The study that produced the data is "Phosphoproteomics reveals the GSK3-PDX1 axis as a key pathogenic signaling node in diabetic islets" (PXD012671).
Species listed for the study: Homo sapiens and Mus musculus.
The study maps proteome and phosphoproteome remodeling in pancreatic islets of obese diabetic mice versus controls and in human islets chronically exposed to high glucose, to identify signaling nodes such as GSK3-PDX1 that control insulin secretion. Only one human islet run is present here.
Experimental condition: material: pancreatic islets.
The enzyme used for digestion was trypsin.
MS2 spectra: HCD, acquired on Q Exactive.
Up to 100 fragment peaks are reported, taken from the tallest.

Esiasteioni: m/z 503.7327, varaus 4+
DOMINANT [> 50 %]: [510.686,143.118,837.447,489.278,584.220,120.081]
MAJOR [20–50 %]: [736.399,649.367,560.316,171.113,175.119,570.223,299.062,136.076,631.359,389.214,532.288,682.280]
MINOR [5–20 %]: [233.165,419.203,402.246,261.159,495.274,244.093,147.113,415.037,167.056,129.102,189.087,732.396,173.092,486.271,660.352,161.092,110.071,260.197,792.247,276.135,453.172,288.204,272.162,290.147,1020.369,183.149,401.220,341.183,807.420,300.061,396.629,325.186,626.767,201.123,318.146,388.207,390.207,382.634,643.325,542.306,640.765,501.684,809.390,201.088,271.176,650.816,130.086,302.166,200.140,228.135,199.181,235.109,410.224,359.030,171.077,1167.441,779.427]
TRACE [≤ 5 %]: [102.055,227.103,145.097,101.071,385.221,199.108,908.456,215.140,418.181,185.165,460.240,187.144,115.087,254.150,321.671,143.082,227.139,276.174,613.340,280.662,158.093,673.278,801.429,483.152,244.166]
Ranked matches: {"DDDHN(+0.98)GHIDFITAASNLR": "90%"}
Elemental formula: C84H126N26O32
Mass error: -0.7 ppm
Intensity explained: 37%
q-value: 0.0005
Taxon: Homo sapiens
Precursor neutral mass: 2010.902 Da
Fragment assignments: y1 175.119 | y2 288.204 | y3 402.246 | y4 489.278 | y5 560.316 | y5 2+ 280.662 | y6 631.359 | y7 732.396 | b4 483.152 | b7 792.247 | b7 2+ 396.629 | b8 2+ 453.172 | b9 1020.369 | b9 2+ 510.686 | b10 1167.441 | b10 2+ 584.220 | b11 2+ 640.765 | y1-NH3 158.093 | y2-NH3 271.176 | y3-NH3 385.221 | y5-H2O 542.306 | y6-H2O 613.340 | b9-H2O 2+ 501.684 | b12-H2O 2+ 682.280 | immonium H 110.071 | immonium F 120.081